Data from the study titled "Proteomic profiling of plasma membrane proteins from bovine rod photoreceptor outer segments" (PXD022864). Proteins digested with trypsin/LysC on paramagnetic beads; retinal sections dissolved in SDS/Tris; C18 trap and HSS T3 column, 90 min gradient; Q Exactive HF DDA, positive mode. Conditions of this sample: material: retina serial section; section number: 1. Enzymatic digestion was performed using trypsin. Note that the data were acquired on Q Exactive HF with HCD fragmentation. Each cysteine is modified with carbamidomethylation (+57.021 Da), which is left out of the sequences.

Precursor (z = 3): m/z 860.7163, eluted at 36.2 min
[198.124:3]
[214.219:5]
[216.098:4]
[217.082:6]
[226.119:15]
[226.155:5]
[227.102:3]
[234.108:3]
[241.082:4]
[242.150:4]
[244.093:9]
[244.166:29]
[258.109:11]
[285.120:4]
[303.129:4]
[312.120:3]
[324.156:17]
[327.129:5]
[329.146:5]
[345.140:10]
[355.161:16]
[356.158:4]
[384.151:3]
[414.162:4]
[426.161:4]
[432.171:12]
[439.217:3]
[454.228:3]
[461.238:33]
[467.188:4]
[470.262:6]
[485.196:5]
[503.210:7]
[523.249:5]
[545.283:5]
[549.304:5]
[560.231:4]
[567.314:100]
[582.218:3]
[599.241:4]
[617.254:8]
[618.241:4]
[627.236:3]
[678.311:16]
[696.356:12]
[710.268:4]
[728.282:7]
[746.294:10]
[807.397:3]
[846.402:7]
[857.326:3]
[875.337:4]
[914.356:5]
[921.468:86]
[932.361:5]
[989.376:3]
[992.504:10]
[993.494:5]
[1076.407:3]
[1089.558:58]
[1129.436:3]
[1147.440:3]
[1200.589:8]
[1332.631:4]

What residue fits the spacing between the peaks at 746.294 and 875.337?
The separation is 129.043, consistent with glutamate (E) at residue mass 129.043.

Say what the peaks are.
y5 (567.31), y8 (921.47), y10 (1089.56), y8++ (461.24), y2 (244.17), internal EPP (324.16), internal PQEPPE (678.31), internal PQE (355.16), internal QP (226.12), y6 (696.36), b4 (432.17), internal QE (258.11), y9 (992.50), internal SQE (345.14), b8 (746.29), internal DQ (244.09), b7 (617.25), y11-NH3 (1200.59), b5 (503.21), b8-H2O (728.28), internal TD (217.08), y4 (470.26), b5-H2O (485.20), internal QEA (329.15), y2-H2O (226.16), y5-H2O (549.30), y10++ (545.28), b10-H2O (914.36), b10 (932.36), internal PAPQE (523.25), internal SQE-H2O (327.13), b9 (875.34), b4-H2O (414.16), b3 (303.13), b6 (560.23), b7-H2O (599.24), internal SQ (216.10), y12 (1332.63), b3-H2O (285.12), b13 (1147.44), b13-H2O (1129.44), internal QP-CO (198.12), internal EP (227.10), b9-H2O (857.33), b12 (1076.41)

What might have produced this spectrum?
SSQEAGGEEGSGATDQPAPQEPPEPK
How sure: 99%